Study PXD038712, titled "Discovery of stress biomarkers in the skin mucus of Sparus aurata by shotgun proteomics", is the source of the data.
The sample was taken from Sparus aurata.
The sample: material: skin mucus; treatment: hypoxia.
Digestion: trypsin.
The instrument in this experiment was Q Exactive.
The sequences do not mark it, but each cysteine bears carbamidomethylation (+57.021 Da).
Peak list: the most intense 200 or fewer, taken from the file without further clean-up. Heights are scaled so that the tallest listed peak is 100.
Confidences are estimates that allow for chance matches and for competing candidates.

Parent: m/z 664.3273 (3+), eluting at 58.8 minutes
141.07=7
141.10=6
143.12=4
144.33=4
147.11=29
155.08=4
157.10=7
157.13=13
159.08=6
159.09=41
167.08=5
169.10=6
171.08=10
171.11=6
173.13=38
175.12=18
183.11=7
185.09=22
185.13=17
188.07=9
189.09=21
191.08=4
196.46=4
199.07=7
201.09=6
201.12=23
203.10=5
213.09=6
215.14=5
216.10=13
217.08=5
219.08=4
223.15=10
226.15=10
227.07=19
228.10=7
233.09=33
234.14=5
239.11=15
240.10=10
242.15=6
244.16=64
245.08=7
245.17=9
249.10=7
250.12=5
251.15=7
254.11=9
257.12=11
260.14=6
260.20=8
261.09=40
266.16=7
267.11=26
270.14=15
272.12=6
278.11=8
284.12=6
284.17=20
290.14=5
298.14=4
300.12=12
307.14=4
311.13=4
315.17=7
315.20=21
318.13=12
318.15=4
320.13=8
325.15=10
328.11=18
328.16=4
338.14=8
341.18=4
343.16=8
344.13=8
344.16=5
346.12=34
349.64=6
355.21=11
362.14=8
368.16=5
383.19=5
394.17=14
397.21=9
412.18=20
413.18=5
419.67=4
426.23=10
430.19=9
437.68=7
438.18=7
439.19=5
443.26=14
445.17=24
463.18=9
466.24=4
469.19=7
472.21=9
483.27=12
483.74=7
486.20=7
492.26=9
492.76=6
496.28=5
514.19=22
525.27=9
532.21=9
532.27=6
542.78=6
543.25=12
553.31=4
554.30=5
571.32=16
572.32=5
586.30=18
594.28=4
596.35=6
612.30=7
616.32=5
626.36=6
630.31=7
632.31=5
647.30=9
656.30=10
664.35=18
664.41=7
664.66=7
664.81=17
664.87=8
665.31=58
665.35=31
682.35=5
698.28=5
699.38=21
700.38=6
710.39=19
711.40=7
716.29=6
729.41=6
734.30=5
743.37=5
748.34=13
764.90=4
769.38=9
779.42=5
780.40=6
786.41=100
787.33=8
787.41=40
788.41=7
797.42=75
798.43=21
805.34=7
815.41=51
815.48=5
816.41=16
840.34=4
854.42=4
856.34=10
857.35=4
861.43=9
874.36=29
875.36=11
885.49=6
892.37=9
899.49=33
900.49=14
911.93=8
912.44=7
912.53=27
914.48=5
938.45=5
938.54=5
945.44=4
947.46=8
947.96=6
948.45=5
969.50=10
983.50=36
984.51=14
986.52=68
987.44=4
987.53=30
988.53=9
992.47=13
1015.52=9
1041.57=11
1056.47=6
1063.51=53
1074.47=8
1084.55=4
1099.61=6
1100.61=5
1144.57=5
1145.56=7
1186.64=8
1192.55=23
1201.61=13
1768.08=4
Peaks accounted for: 147.11 is y1 | 244.16 is y2 | 315.20 is y3 | 443.26 is y4 | 571.32 is y5 | 699.38 is y6 | 786.41 is y7 | 899.49 is y8 | 986.52 is y9 | 1099.61 is y10 | 1186.64 is y11 | 764.90 is y15^2+ | 261.09 is b2 | 362.14 is b3 | 463.18 is b4 | 734.30 is b7 | 805.34 is b8 | 892.37 is b9 | 226.15 is y2-H2O | 426.23 is y4-NH3 | 554.30 is y5-NH3 | 682.35 is y6-NH3 | 769.38 is y7-NH3 | 969.50 is y9-NH3 | 344.13 is b3-H2O | 445.17 is b4-H2O | 716.29 is b7-H2O | 787.33 is b8-H2O | 874.36 is b9-H2O | 987.44 is b10-H2O | 1074.47 is b11-H2O | 233.09 is a2 | 254.11 is internal PSS-H2O | 272.12 is internal PSS | 328.16 is internal QQA | 343.16 is internal PSSA | 344.16 is internal SQQ | 430.19 is internal PSSAS | 472.21 is internal SQQQ | 245.17 is y2 isotope | 572.32 is y5 isotope | 700.38 is y6 isotope | 787.41 is y7 isotope | 788.41 is y7 2nd isotope | 875.36 is b9-H2O isotope | 900.49 is y8 isotope | 987.53 is y9 isotope | 988.53 is y9 2nd isotope | 1100.61 is y10 isotope
Possible peptides: {"METTPSSASISISQQQAPK": "99%"}
Formula: C82H139N23O32S | Error: -3.8 ppm | Intensity explained: 33% | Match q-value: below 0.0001 | Protein: LIM domain containing preferred translocation partner in lipoma (LPP, A0A671UR65) | Position in protein: 18-36 | Species: Sparus aurata | Neutral mass: 1989.960 Da | Residues whose order the peaks leave open: M1-E2, P5-S7
Probable second peptide in the scan: LAETVPEAELEK/2 at m/z 664.85, with 185.13 is b2 | 815.41 is y7 | 914.48 is y8 | 1015.52 is y9 | 1144.57 is y10